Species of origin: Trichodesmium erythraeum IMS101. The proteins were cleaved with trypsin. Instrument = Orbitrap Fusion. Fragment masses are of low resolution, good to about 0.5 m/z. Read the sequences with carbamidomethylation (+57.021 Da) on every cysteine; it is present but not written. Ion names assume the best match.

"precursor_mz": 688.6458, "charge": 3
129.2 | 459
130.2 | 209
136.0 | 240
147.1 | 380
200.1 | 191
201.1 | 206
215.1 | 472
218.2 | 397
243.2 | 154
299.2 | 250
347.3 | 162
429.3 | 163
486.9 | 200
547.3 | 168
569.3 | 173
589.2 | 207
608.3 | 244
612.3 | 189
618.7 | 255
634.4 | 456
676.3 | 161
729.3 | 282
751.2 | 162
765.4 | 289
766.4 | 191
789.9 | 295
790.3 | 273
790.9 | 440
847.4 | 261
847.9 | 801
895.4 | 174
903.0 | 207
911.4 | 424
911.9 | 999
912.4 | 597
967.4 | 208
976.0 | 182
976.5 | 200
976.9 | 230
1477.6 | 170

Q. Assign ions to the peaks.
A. y1 +K at 147.1, y2 +A at 218.2, y3 +E at 347.3, y5 +AE at 547.3, y6 +S at 634.4, y7 +M at 765.4, y12 at 1477.6, y13^2 +T at 789.9, y14^2 +D at 847.4, y15^2 +K at 911.4, y15^3 at 608.3, y16^2 +E at 976.0, b2 +IE at 243.2, y1-H2O at 129.2, y2-H2O at 200.1, y2-NH3 at 201.1, a2 at 215.1, immonium Y at 136.0

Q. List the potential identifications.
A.
- IEKDTDRDYYMSAEEAK, 0.99